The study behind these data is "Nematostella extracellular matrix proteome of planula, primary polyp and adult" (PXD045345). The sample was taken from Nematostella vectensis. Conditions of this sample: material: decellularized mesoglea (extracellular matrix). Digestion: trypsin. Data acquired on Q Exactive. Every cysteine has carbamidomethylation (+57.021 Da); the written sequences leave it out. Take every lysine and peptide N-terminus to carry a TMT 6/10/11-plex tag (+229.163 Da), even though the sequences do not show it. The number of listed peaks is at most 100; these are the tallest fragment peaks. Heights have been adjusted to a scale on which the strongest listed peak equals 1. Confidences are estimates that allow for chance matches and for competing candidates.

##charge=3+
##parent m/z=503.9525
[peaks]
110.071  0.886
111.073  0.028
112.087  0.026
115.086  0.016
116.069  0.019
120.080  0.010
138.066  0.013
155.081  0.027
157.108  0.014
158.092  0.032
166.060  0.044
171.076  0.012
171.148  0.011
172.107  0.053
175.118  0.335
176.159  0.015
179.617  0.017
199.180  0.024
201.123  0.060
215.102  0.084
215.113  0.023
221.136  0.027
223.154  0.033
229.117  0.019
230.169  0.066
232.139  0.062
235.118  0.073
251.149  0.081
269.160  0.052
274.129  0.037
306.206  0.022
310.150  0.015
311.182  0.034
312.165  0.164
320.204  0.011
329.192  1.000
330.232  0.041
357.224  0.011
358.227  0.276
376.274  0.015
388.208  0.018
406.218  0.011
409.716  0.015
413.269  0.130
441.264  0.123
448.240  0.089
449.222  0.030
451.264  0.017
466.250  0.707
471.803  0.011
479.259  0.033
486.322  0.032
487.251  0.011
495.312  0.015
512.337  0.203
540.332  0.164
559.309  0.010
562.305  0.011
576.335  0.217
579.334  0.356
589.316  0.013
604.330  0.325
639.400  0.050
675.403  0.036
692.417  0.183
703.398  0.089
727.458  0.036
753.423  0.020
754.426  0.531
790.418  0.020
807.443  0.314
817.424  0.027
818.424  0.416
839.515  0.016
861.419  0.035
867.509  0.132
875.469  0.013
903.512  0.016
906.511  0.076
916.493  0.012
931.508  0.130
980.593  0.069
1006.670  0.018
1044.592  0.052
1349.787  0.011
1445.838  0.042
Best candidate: QM[Oxidation]VVDILHPGR
ID confidence: 99%
Theoretical neutral mass: 1508.8336 Da; Mass error: +1.4 ppm; Matched intensity: 87%; Bonds covered: 9 of 10; Species: Nematostella vectensis; Precursor neutral mass: 1508.836 Da
Peaks accounted for:
175.118 → y1
232.139 → y2
329.192 → y3
466.250 → y4
579.334 → y5
692.417 → y6
807.443 → y7
906.511 → y8
358.227 → b1
604.330 → b3
703.398 → b4
818.424 → b5
931.508 → b6
1044.592 → b7
157.108 → y1-H2O
158.092 → y1-NH3
215.113 → y2-NH3
311.182 → y3-H2O
312.165 → y3-NH3
448.240 → y4-H2O
449.222 → y4-NH3
562.305 → y5-NH3
790.418 → y7-NH3
441.264 → b2-CH4SO
487.251 → b2-H2O
540.332 → b3-CH4SO
639.400 → b4-CH4SO
754.426 → b5-CH4SO
867.509 → b6-CH4SO
980.593 → b7-CH4SO
330.232 → a1
576.335 → a3
675.403 → a4
903.512 → a6
155.081 → int PG
201.123 → int DI-CO
215.102 → int VD
223.154 → int LH-CO
229.117 → int DI
235.118 → int HP
251.149 → int LH
479.259 → int DILH
110.071 → imm(H)
112.087 → imm(R-NH3)
230.169 → tag ion
111.073 → imm(H) 13C